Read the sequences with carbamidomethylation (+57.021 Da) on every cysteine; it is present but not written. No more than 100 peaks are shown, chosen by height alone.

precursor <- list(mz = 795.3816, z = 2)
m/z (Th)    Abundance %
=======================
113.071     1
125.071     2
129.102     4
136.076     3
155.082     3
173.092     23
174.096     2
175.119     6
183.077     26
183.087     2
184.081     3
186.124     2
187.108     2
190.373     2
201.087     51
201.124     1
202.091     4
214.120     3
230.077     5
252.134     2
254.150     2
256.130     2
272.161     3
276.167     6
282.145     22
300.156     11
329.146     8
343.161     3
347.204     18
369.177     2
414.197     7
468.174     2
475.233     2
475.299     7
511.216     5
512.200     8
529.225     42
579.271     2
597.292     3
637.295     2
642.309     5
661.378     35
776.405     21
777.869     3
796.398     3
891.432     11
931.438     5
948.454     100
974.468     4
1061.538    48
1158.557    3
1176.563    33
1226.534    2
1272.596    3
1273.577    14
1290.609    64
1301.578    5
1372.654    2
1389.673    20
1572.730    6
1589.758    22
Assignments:
- 173.092: a2
- 174.096: a2 13C
- 175.119: y1
- 183.077: b2-H2O
- 184.081: b2-H2O 13C
- 186.124: internal VN-CO
- 187.108: internal SV
- 201.087: b2
- 202.091: b2 13C
- 214.120: internal VN
- 230.077: internal ND
- 272.161: a3
- 276.167: y2
- 282.145: b3-H2O
- 300.156: b3
- 329.146: internal VND
- 343.161: internal NDI
- 347.204: y3
- 414.197: b4
- 475.299: y4
- 511.216: b5-H2O
- 512.200: b5-NH3
- 529.225: b5
- 637.295: y11-NH3^2
- 642.309: b6
- 661.378: y5
- 776.405: y6
- 891.432: y7
- 948.454: y8
- 1061.538: y9
- 1158.557: y10-H2O
- 1176.563: y10
- 1226.534: b11-NH3
- 1272.596: y11-H2O
- 1273.577: y11-NH3
- 1290.609: y11
- 1372.654: y12-NH3
- 1389.673: y12
- 1589.758: precursor
Candidate peptides:
1. [Delta:H(2)C(2)]-SSVNDIGDDWKATR | probable
Precursor mass error: +0.3 ppm
Cleavages seen: 12 of 13
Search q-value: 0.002
Protein match: Avidin (AVD, P02701)
Taxon: Gallus gallus
Precursor neutral mass: 1588.749 Da
Residues the ladder does not order: S1-S2

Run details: Sampled organism(s): Homo sapiens. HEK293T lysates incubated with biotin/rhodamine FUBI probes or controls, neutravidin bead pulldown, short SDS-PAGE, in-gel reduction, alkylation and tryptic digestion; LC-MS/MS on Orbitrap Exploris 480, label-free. Sample details: strain: HEK293T; material: cell lysate pulldown; extract: neutravidin affinity pulldown. Cleavage enzyme: trypsin. Acquisition was done on Orbitrap Exploris 480. Note that fragments of known charge are reported as if singly charged.